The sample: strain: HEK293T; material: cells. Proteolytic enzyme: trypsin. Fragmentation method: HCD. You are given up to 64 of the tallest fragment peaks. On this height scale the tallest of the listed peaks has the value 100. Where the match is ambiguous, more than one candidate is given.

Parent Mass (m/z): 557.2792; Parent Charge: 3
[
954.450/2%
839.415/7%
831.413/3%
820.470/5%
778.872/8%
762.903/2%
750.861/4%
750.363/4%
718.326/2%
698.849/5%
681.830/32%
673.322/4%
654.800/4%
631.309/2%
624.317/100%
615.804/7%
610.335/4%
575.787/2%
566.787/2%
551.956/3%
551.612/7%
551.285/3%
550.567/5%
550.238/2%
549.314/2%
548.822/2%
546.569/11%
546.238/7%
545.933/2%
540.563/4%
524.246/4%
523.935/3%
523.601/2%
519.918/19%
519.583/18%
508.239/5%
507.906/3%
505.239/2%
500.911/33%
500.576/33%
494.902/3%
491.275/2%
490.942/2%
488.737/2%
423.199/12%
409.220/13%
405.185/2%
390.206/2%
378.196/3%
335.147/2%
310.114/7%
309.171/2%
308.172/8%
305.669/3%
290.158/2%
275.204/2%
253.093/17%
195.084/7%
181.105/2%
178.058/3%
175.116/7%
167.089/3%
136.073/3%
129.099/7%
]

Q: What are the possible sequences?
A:
* LGHDPYRLGHDAYR	near certain

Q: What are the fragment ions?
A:
253.093  internal-HD
290.158  b3-H2O+
308.172  b3+
310.114  internal-GHD
405.185  b4-H2O+
409.220  y3+
423.199  b4+
500.576  y12+++
500.911  y12+++ isotope
519.583  y13+++
519.918  y13+++ isotope
524.246  y4+
566.787  y9-H2O++
575.787  y9++
615.804  y10-NH3++
624.317  y10++
631.309  b11++
673.322  y11-NH3++
681.830  y11++
718.326  y6+
750.363  y12++
750.861  y12++ isotope
778.872  y13++
831.413  y7+
839.415  b7+